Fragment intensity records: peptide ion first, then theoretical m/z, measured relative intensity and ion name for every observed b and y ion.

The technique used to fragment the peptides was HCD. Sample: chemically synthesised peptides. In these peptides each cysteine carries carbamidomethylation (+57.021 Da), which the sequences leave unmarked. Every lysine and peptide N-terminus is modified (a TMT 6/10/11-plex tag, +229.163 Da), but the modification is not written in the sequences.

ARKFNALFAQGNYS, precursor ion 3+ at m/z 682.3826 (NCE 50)
106.050 6 y1
269.113 14 y2
301.207 16 b1
407.787 3 b3²⁺
457.308 15 b2
538.342 97 b5²⁺
573.861 100 b6²⁺
630.403 63 b7²⁺
703.937 26 b8²⁺
739.456 6 b9²⁺
803.485 4 b10²⁺
1075.678 11 b5
1146.715 3 b6
1259.799 2 b7

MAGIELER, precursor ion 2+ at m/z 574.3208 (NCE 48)
175.119 100 y1
304.162 11 y2
361.211 33 b1
417.246 23 y3
432.248 28 b2
489.269 86 b3
546.288 4 y4
602.353 33 b4
659.372 1 y5
716.394 3 y6
731.396 26 b5
787.431 6 y7
844.480 2 b6

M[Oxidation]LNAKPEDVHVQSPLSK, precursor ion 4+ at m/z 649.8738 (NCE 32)
337.226 28 y4²⁺
376.276 13 y1
377.206 2 b1
380.742 8 y5²⁺
444.771 2 y6²⁺
463.308 35 y2
494.305 2 y7²⁺
516.817 22 b5²⁺
537.297 64 b10³⁺
562.835 8 y8²⁺
570.320 22 b11³⁺
576.392 14 y3
612.369 43 y9²⁺
613.006 37 b12³⁺
629.865 12 b7²⁺
641.375 2 y13³⁺
642.017 25 b13³⁺
673.445 95 y4
687.379 100 b8²⁺
703.069 2 y15³⁺
712.063 2 b15³⁺
736.913 72 b9²⁺
740.763 2 y16³⁺
760.477 57 y5
782.930 3 y12²⁺
805.442 30 b10²⁺
854.976 8 b11²⁺
888.535 29 y6
919.006 4 b12²⁺
962.522 3 b13²⁺
987.604 11 y7

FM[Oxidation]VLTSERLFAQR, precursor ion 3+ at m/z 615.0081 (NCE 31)
175.119 100 y1
303.178 5 y2
374.215 19 y3
377.239 20 b1
395.738 59 y6²⁺
460.259 16 y7²⁺
503.775 16 y8²⁺
521.283 32 y4
524.274 22 b2
554.299 9 y9²⁺
605.329 28 b8²⁺
610.841 9 y10²⁺
623.342 47 b3
634.367 40 y5
660.375 23 y11²⁺
661.871 8 b9²⁺
733.893 11 y12²⁺
735.405 23 b10²⁺
736.427 22 b4
770.923 24 b11²⁺
834.953 57 b12²⁺
837.474 11 b5
924.506 6 b6
1053.549 9 b7

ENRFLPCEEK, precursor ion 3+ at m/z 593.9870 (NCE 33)
315.182 33 b3²⁺
445.258 33 b5²⁺
446.226 100 y5²⁺
891.444 67 y5

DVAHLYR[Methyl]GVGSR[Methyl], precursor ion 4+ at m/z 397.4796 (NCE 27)
189.135 2 y1
326.684 19 b4²⁺
330.201 2 y6²⁺
333.188 4 y3
345.197 15 b1
358.205 37 y9³⁺
366.880 1 b7³⁺
381.884 4 y10³⁺
383.226 3 b5²⁺
411.733 41 y7²⁺
414.907 7 y11³⁺
432.257 3 y4
444.266 25 b2
468.275 100 y8²⁺
489.278 4 y5
515.303 48 b3
536.804 30 y9²⁺
572.323 4 y10²⁺
652.362 4 b4